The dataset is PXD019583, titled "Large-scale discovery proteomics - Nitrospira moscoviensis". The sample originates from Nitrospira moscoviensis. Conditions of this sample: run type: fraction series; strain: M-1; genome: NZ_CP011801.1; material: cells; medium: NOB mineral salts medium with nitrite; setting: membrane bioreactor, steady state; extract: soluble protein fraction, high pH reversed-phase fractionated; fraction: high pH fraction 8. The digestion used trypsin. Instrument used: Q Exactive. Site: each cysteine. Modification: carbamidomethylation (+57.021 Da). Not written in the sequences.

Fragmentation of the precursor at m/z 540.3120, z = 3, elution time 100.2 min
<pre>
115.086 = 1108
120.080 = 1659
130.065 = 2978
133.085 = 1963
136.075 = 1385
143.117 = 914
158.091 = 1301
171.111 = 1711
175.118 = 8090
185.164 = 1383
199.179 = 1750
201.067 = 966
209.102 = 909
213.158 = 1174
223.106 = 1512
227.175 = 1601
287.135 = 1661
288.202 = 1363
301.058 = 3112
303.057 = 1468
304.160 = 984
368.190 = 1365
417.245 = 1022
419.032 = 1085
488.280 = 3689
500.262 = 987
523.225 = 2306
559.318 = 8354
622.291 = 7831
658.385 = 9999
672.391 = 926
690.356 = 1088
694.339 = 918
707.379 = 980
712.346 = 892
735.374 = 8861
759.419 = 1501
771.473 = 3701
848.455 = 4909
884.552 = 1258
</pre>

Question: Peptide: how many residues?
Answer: Peptide length = 16 residues.

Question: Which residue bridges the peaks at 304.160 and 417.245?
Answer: The gap comes to 113.085. The residue that fits is leucine or isoleucine (L/I), residue mass 113.084.

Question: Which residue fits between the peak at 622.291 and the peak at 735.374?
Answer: Here the gap is 113.083, a match for leucine or isoleucine (L/I) with its residue mass of 113.084.

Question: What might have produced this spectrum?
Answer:
1. AHGADAVLLIVAALER, 99%

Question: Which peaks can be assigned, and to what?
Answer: 143.117 = internal AV-CO; 158.091 = y1-NH3; 171.111 = internal AV; 175.118 = y1; 185.164 = internal VL-CO; 199.179 = internal LL-CO; 209.102 = b2; 213.158 = internal VL; 227.175 = internal LL; 287.135 = y2-NH3; 304.160 = y2; 368.190 = b8 2+; 417.245 = y3; 488.280 = y4; 523.225 = b6; 559.318 = y5; 622.291 = b7; 658.385 = y6; 707.379 = a8; 735.374 = b8; 771.473 = y7; 848.455 = b9; 884.552 = y8

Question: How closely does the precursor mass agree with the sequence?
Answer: Since the calculated m/z is 540.3140, the error works out to -3.7 ppm.

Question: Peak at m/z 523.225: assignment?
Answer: The ion b6 gives the peak at m/z 523.225; it corresponds to the first 6 residues (AHGADA), charge 1+.

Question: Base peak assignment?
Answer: m/z 658.385 is assigned as y6, that is, the last 6 residues (VAALER), charge 1+.

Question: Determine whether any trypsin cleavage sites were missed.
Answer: It has none.